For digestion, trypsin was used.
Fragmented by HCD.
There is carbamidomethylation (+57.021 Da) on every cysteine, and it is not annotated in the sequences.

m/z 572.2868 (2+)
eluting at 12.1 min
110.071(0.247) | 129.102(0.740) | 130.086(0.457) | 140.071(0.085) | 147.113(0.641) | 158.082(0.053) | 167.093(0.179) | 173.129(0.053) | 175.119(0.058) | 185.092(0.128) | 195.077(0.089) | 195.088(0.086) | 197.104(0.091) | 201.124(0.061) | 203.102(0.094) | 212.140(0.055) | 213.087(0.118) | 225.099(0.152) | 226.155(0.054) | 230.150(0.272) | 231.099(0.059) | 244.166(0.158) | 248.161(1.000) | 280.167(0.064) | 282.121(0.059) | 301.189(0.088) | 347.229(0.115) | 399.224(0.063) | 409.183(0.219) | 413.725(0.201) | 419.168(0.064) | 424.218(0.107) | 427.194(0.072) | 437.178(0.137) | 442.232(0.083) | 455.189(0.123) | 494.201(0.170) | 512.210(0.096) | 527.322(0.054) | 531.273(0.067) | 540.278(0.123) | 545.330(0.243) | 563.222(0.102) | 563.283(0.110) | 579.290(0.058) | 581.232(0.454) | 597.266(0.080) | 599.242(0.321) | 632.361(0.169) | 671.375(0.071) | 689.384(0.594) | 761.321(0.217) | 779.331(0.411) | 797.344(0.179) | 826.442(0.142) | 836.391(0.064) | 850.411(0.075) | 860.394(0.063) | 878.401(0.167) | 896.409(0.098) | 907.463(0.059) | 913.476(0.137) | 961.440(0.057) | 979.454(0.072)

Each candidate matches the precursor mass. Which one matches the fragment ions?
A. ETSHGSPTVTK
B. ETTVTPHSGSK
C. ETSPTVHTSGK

A. Ion types: b and y; matched: 15 for A, 3 for B and 5 for C.

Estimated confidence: very high, 99%
Fragment annotation:
110.071,immonium H
129.102,y1-H2O
130.086,y1-NH3
147.113,y1
167.093,int. HG-CO
173.129,int. TV-CO
185.092,int. SP
195.088,int. HG
197.104,int. SH-CO
201.124,int. TV
203.102,a2
213.087,b2-H2O
225.099,int. SH
230.150,y2-H2O
231.099,b2
248.161,y2
282.121,int. SHG
347.229,y3
399.224,int. PTVT
413.725,y8++
427.194,a4
437.178,b4-H2O
455.189,b4
494.201,b5-H2O
512.210,b5
527.322,y5-H2O
545.330,y5
563.283,precursor-H2O++
581.232,b6-H2O
599.242,b6
632.361,y6
671.375,y7-H2O
689.384,y7
779.331,b8-H2O
797.344,b8
826.442,y8
878.401,b9-H2O
896.409,b9
913.476,y9
979.454,b10-H2O